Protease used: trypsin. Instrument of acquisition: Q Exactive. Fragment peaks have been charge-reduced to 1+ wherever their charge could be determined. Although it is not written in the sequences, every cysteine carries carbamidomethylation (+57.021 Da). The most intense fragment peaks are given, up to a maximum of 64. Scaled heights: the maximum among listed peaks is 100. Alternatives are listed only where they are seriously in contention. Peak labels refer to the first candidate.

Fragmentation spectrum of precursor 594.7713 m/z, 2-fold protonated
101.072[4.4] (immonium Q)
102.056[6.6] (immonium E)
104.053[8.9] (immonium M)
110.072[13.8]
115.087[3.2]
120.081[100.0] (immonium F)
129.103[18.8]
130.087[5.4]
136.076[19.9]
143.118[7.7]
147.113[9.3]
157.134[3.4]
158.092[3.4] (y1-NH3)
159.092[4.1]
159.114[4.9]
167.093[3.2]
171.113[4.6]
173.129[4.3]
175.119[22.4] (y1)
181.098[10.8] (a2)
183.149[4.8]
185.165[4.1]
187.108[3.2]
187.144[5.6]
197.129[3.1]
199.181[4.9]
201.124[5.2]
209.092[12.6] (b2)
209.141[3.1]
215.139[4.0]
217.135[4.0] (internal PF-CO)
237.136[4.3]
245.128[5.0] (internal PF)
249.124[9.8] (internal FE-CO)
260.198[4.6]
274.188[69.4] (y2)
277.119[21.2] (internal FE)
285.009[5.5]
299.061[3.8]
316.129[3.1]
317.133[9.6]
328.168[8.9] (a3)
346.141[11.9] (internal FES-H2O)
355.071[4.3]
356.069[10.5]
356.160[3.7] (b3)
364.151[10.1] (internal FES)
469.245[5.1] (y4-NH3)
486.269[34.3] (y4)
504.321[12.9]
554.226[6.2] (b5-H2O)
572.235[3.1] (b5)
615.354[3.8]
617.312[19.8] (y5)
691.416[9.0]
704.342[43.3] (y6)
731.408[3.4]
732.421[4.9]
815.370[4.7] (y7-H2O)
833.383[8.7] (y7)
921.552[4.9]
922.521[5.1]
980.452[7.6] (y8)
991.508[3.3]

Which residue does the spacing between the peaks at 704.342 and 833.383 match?
A gap of 129.041 fits glutamate (E), residue mass 129.043.

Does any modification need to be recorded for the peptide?
Yes. What should be reported: cyclisation to pyroglutamate on the N-terminus.

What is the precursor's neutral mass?
Neutral mass = 2 × (m/z − 1.00728) = 1187.528 Da.

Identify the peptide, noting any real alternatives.
[-17.0265]-QPFESMPDVR
Match probability: 0.99
Lower-ranked matches: none in contention

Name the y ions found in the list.
y1, y2, y4, y5, y6, y7 and y8.